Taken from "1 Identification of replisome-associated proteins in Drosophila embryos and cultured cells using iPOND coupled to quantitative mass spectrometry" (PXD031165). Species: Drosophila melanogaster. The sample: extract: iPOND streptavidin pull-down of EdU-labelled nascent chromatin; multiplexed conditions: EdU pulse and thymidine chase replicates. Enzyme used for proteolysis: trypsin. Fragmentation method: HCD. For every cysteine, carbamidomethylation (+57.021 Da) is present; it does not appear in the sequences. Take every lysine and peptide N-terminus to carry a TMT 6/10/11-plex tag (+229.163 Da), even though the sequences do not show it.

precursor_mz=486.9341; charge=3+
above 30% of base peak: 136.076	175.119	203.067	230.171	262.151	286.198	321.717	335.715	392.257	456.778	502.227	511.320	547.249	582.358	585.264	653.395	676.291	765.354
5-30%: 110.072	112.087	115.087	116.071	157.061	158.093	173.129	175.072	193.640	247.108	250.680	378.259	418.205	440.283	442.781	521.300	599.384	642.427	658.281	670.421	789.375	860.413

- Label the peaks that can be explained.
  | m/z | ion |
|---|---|
| 175.119 | y1 +R |
| 418.205 | y3 +NE |
| 547.249 | y4 +E |
| 676.291 | y5 +E |
| 789.375 | y6 +L |
| 860.413 | y7 +A |
| 193.640 | b1 2+ +R |
| 599.384 | b4 +AAA |
| 670.421 | b5 +A |
| 335.715 | b5 2+ |
| 392.257 | b6 2+ +L |
| 456.778 | b7 2+ +E |
| 521.300 | b8 2+ +E |
| 158.093 | y1-NH3 |
| 658.281 | y5-H2O |
| 440.283 | b2-NH3 |
| 511.320 | b3-NH3 |
| 582.358 | b4-NH3 |
| 653.395 | b5-NH3 |
| 642.427 | a5 |
| 112.087 | imm(R-NH3) |
| 230.171 | whole tag |

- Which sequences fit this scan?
    RAAAALEENER (prob. 0.99)